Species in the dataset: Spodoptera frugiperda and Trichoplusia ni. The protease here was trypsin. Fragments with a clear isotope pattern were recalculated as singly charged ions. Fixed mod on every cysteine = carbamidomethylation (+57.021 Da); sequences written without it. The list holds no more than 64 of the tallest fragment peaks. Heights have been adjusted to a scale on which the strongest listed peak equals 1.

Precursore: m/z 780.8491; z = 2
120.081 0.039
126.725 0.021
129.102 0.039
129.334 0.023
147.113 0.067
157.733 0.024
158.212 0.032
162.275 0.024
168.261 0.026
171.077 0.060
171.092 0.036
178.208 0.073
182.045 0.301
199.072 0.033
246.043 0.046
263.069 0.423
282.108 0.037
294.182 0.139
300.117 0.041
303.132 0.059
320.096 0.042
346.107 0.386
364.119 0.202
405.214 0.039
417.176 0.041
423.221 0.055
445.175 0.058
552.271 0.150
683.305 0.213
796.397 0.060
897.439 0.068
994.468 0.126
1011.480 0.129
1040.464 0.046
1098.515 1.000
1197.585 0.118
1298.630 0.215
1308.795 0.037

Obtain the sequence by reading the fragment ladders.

Precursor m/z 780.8491 at 2+ works out to 1559.684 Da neutral mass.

Starting from water plus a proton (19.018), the y series reads from the C-terminus:
y1 147.113: +128.095 = K
y2 294.182: +147.069 = F
y3 423.221: +129.039 = E
y4 552.271: +129.050 = E
y5 683.305: +131.034 = M
y6 796.397: +113.092 = L/I
y7 897.439: +101.042 = T
y8 1011.480: +114.041 = N
y9 1098.515: +87.035 = S
y10 1197.585: +99.070 = V
y11 1298.630: +101.045 = T
Intact peptide (MH+) less the final y ion: 262.06 = perhaps D + M(+15.99) (order unknown)

From the N-terminus, the b series, with one proton (1.007) as its origin:
b2 263.069: +262.062 = perhaps D + M(+15.99), or M + M (order unknown)
b3 364.119: +101.050 = T

What the steps support is <262.062>TVSNTLMEEFK; they leave the rest open. Read L as L or I.

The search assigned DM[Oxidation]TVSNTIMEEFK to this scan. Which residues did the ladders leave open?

- DM[Oxidation]: calculated 262.062, observed 262.062
Peptide mass: 1559.685 Da (calculated).

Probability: 99%
Matched peaks: y1 (147.113); y2 (294.182); y3 (423.221); y4 (552.271); y5 (683.305); y6 (796.397); y7 (897.439); y8 (1011.480); y9 (1098.515); y10 (1197.585); y11 (1298.630); b2 (263.069); b3 (364.119); y1-H2O (129.102); y3-H2O (405.214); y8-NH3 (994.468); b2-CH4SO (199.072); b3-H2O (346.107); b4-H2O (445.175); SNT internal (303.132); imm(F) (120.081)